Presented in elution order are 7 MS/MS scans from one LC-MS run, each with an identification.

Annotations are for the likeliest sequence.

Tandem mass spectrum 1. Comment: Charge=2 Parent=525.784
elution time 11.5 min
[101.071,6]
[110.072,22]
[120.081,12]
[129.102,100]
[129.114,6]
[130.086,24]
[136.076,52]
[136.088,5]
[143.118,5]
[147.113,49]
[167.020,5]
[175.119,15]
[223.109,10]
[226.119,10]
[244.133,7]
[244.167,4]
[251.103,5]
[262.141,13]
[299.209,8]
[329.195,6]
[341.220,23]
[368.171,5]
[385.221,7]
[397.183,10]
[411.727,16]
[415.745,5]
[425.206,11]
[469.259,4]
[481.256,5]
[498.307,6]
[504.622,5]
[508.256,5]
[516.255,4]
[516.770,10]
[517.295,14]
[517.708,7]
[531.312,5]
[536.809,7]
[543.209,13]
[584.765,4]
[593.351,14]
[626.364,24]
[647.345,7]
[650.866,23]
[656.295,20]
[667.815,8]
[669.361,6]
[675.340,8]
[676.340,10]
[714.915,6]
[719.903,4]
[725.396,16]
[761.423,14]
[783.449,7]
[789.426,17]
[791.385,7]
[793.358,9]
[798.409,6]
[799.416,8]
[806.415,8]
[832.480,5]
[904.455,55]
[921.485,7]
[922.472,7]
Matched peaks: 147.113 y1 +K | 262.141 y2 +D | 425.206 y3 +Y | 411.727 y6^2 +RIQ | 385.221 b3 +LDR | 498.307 b4 +I | 626.364 b5 +Q | 789.426 b6 +Y | 904.455 b7 +D | 129.102 y1-H2O | 130.086 y1-NH3 | 244.133 y2-H2O | 101.071 immonium Q | 129.114 immonium R | 136.076 immonium Y
Matches: {"LDRIQYDK": "99%"}
Calculated mass: 1049.5506 Da; Share of listed intensity explained: 47%; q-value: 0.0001; Source protein: tRNA-guanine(15) transglycosylase (tgtA, Q6LZL5); Position in protein: 389-396

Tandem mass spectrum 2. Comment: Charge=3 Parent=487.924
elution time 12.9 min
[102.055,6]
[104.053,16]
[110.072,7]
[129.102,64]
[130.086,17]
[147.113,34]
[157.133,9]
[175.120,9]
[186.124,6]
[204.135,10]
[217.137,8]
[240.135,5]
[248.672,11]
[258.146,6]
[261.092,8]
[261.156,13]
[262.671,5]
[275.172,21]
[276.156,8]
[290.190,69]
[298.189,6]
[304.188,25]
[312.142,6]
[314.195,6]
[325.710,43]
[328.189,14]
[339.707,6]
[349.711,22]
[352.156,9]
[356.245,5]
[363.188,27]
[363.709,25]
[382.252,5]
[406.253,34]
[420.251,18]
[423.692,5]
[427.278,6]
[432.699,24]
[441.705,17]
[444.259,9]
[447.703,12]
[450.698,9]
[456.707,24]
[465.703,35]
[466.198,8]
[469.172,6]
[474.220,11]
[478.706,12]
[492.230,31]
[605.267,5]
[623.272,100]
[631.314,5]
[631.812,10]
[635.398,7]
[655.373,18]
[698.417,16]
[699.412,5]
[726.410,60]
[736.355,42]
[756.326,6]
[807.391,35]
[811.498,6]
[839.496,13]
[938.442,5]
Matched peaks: 147.113 y1 +K | 276.156 y2 +E | 363.188 y3 +S | 492.230 y4 +E | 623.272 y5 +M | 312.142 y5^2 | 736.355 y6 +I | 807.391 y7 +A | 938.442 y8 +M | 631.812 y11^2 +RAP | 356.245 b3 +AKR | 427.278 b4 +A | 262.671 b5^2 +P | 655.373 b6 +M | 328.189 b6^2 | 726.410 b7 +A | 363.709 b7^2 | 839.496 b8 +I | 420.251 b8^2 | 129.102 y1-H2O | 130.086 y1-NH3 | 258.146 y2-H2O | 474.220 y4-H2O | 605.267 y5-H2O | 698.417 a7 | 811.498 a8 | 261.092 int(ME) | 102.055 immonium E | 104.053 immonium M
Matches: {"AKRAPMAIMESEK": "99%"}
Calculated mass: 1460.7480 Da; Share of listed intensity explained: 55%; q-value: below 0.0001; Source protein: Heat shock protein Hsp20 (hsp20, Q6LZE5); Position in protein: 88-100

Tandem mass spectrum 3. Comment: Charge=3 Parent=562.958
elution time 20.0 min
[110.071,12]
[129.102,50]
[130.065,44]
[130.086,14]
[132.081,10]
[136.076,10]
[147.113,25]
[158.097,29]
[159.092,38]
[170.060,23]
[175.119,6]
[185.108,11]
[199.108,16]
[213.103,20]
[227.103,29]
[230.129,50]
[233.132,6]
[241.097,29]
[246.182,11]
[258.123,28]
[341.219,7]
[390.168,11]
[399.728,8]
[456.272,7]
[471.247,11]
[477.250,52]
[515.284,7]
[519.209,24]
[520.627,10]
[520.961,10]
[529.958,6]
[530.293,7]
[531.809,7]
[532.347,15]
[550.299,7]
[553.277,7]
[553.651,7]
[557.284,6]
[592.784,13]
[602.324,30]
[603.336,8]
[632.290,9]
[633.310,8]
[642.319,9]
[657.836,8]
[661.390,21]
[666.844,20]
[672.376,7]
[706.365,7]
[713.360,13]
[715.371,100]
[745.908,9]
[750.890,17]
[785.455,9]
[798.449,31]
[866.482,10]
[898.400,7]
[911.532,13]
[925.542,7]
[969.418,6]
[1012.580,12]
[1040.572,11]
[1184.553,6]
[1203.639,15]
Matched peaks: 147.113 y1 +K | 246.182 y2 +V | 532.347 y5 +ASK | 661.390 y6 +E | 798.449 y7 +H | 399.728 y7^2 | 911.532 y8 +I | 456.272 y8^2 | 1040.572 y9 +E | 1203.639 y10 +Y | 602.324 y10^2 | 666.844 y11^2 +E | 715.371 y12^2 +P | 477.250 y12^3 | 750.890 y13^2 +A | 258.123 b2 +WA | 129.102 y1-H2O | 130.086 y1-NH3 | 657.836 y11-H2O^2 | 706.365 y12-H2O^2 | 230.129 a2 | 557.284 p-NH3^3 | 199.108 int(PE-CO) | 227.103 int(PE) | 390.168 int(PEY) | 519.209 int(PEYE) | 632.290 int(PEYEI) | 110.071 immonium H | 136.076 immonium Y | 159.092 immonium W
Matches: {"WAPEYEIHEASKVK": "99%"}
Calculated mass: 1685.8413 Da; Share of listed intensity explained: 64%; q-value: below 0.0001; Source protein: Formate-dependent phosphoribosylglycinamide formyltransferase (purT, Q6M0Z5); Position in protein: 330-343

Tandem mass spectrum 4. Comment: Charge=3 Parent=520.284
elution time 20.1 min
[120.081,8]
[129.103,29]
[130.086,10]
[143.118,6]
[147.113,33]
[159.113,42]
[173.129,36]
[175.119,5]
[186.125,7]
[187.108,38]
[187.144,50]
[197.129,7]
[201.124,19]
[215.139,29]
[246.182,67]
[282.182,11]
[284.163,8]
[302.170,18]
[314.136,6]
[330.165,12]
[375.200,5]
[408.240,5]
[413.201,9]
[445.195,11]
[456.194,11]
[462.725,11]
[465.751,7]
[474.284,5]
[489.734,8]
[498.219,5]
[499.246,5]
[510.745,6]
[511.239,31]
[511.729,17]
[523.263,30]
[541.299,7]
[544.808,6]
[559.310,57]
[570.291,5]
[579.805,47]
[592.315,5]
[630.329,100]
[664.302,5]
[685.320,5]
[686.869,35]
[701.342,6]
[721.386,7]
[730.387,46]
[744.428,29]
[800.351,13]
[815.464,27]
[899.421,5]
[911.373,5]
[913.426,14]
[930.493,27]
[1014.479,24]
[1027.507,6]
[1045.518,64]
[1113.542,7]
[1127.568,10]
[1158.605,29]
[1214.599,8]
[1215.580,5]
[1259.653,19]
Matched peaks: 147.113 y1 +K | 246.182 y2 +V | 559.310 y5 +PTD | 744.428 y7 +GK | 815.464 y8 +A | 408.240 y8^2 | 930.493 y9 +D | 465.751 y9^2 | 1045.518 y10 +D | 523.263 y10^2 | 1158.605 y11 +L | 579.805 y11^2 | 1259.653 y12 +T | 630.329 y12^2 | 686.869 y13^2 +I | 730.387 y14^2 +S | 187.108 b2 +VS | 129.103 y1-H2O | 130.086 y1-NH3 | 541.299 y5-H2O | 1027.507 y10-H2O | 721.386 y14-H2O^2 | 282.182 b3-H2O | 159.113 a2 | 173.129 int(SI-CO) | 186.125 int(GK) | 187.144 int(IT-CO) | 197.129 int(IT-H2O) | 201.124 int(SI) | 215.139 int(IT) | 284.163 int(SIT-H2O) | 302.170 int(SIT) | 314.136 int(PTD) | 330.165 int(TLD) | 445.195 int(TLDD)
Matches: {"VSITLDDAGKPTDVK": "99%"}
Calculated mass: 1557.8250 Da; Share of listed intensity explained: 79%; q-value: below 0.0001; Source protein: F420-non-reducing hydrogenase subunit alpha (vhuA, Q6LWL5); Position in protein: 18-32

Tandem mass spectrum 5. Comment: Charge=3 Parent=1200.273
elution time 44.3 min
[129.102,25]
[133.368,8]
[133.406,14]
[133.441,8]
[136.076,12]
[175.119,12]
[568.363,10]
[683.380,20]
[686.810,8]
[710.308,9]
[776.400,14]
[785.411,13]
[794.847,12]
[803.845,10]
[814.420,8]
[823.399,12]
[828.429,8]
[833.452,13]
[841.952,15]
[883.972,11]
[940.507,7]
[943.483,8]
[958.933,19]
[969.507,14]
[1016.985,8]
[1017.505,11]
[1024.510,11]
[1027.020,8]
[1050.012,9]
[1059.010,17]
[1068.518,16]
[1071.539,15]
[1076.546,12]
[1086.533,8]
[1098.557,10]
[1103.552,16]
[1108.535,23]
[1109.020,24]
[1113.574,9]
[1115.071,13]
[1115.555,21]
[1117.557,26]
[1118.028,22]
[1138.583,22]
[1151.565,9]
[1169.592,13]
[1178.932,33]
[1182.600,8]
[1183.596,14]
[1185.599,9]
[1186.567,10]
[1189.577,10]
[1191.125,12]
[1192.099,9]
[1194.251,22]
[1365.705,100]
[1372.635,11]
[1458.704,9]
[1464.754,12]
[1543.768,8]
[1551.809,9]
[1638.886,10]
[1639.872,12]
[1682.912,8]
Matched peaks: 175.119 y1 +R | 969.507 y9 | 1098.557 y10 +E | 1169.592 y11 +A | 1365.705 y13 +PV | 1464.754 y14 +V | 1551.809 y15 +S | 776.400 y15^2 | 883.972 y17^2 +KS | 940.507 y18^2 +I | 1458.704 y27^2 | 568.363 b5 | 683.380 b6 +D | 814.420 b7 +M | 943.483 b8 +E | 1071.539 b9 +Q | 1372.635 b12 +EGD | 686.810 b12^2 | 803.845 b14^2 +M[+15.9949]S | 1024.510 b18^2 | 1117.557 b20^2 +SV | 1151.565 y11-H2O | 1191.125 y23-H2O^2 | 794.847 b14-H2O^2 | 1059.010 b19-H2O^2 | 1108.535 b20-H2O^2 | 1109.020 b20-NH3^2 | 1178.932 p-CH4SO^3 | 1194.251 p-H2O^3
Matches: {"RGQILDMEQEGDM[+15.9949]SIIKSSVPVAEMFGFAGAIR": "99%"}
Calculated mass: 3597.7630 Da; Share of listed intensity explained: 53%; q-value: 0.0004; Source protein: Elongation factor 2 (fusA, Q6LXI2); Position in protein: 655-687

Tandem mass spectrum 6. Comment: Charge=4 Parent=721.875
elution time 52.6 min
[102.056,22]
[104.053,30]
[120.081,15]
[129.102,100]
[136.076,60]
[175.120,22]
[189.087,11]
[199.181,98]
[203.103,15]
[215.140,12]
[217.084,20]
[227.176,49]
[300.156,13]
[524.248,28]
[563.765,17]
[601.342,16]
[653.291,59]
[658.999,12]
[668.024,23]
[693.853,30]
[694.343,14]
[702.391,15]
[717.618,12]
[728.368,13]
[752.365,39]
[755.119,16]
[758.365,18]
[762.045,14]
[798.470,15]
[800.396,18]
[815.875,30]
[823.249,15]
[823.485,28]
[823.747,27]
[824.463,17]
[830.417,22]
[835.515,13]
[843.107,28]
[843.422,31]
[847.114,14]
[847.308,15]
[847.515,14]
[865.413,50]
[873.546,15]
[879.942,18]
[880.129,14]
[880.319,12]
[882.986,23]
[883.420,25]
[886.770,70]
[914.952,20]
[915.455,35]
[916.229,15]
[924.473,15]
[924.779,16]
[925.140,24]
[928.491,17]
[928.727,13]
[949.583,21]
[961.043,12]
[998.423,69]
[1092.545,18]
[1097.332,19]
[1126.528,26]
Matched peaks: 175.120 y1 +R | 524.248 y4 +AYD | 653.291 y5 +E | 752.365 y6 +V | 883.420 y7 +M | 998.423 y8 +D | 1126.528 y9 +K | 563.765 y9^2 | 693.853 y11^2 +FL | 758.365 y12^2 +E | 815.875 y13^2 +D | 865.413 y14^2 +V | 914.952 y15^2 +V | 728.368 y18^3 +PEK | 762.045 y19^3 +T | 800.396 y20^3 +D | 886.770 y22^3 +MK | 924.473 y23^3 +I | 227.176 b2 +II | 601.342 b5 +MKD | 702.391 b6 +T | 928.491 b8 +PE | 668.024 b17^3 | 199.181 a2 | 717.618 p-NH3^4 | 189.087 int(DT-CO) | 217.084 int(DT) | 300.156 int(VEA) | 102.056 immonium E | 104.053 immonium M | 120.081 immonium F | 136.076 immonium Y | 915.455 y15^2+i
Matches: {"IIMKDTPEKVVDEFLKDMVEAYDR": "90%"}
Calculated mass: 2883.4398 Da; Share of listed intensity explained: 61%; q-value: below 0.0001; Source protein: ATP/GTP-binding site motif A (P-loop):ABC transporter:AAA ATPase (MMP1630, Q6LWS6); Position in protein: 222-245

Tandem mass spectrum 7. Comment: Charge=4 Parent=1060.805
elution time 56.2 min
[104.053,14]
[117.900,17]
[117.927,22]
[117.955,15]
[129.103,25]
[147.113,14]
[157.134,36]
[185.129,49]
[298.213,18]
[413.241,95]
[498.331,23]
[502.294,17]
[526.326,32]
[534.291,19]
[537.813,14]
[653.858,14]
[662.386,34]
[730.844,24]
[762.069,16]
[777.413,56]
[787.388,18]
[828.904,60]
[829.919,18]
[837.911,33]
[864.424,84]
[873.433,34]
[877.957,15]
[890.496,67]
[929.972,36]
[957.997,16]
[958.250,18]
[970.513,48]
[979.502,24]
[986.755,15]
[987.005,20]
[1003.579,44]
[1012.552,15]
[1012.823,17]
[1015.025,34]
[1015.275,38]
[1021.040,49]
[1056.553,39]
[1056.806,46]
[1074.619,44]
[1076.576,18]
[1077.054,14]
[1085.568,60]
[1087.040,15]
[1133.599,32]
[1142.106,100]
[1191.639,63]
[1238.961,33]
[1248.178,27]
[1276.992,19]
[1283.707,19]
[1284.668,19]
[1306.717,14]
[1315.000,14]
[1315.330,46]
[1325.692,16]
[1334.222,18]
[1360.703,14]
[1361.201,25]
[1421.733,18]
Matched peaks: 147.113 y1 +K | 534.291 y5 | 662.386 y6 +K | 777.413 y7 +D | 890.496 y8 +L | 1003.579 y9 +L | 502.294 y9^2 | 1074.619 y10 +A | 537.813 y10^2 | 1306.717 y12 +TM | 653.858 y12^2 | 1421.733 y13 +D | 877.957 y16^2 +YAV | 970.513 y18^2 +GK | 1021.040 y19^2 +T | 1085.568 y20^2 +E | 1142.106 y21^2 +L | 1191.639 y22^2 +V | 1248.178 y23^2 +L | 1283.707 y24^2 +A | 1334.222 y25^2 +T | 1238.961 y35^3 | 1315.000 y37^3 +DI | 185.129 b2 +AL | 298.213 b3 +I | 413.241 b4 +D | 526.326 b5 +I | 730.844 b14^2 | 787.388 b15^2 +L | 837.911 b16^2 +T | 873.433 b17^2 +A | 929.972 b18^2 +L | 979.502 b19^2 +V | 1360.703 b26^2 | 129.103 y1-H2O | 1077.054 y20-NH3^2 | 1133.599 y21-NH3^2 | 828.904 b16-H2O^2 | 864.424 b17-H2O^2 | 157.134 a2 | 498.331 a5 | 1056.553 p-NH3^4 | 104.053 immonium M | 1056.806 p-NH3^4+i | 1315.330 y37^3+i | 1361.201 b26^2+i
Matches: {"ALIDISDDSKSADELTALVLETGKYAVDTMALLDKANTTK": "99%"}
Calculated mass: 4239.1720 Da; Share of listed intensity explained: 82%; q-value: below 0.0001; Source protein: Hydroxylamine reductase (hcp, Q6LZA9); Position in protein: 179-218

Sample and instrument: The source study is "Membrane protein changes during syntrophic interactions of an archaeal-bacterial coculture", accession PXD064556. Species in the dataset: Nitratidesulfovibrio vulgaris str. Hildenborough and Methanococcus maripaludis S2. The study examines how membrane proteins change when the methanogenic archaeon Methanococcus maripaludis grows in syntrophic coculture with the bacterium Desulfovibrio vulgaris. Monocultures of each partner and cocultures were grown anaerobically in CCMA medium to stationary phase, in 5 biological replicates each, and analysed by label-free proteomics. The sample: treatment: monoculture; material: whole cells; medium: CCMA medium, anaerobic, 37 °C; time: stationary phase. Digest: trypsin. Recorded with HCD fragmentation (instrument: Orbitrap Exploris 480).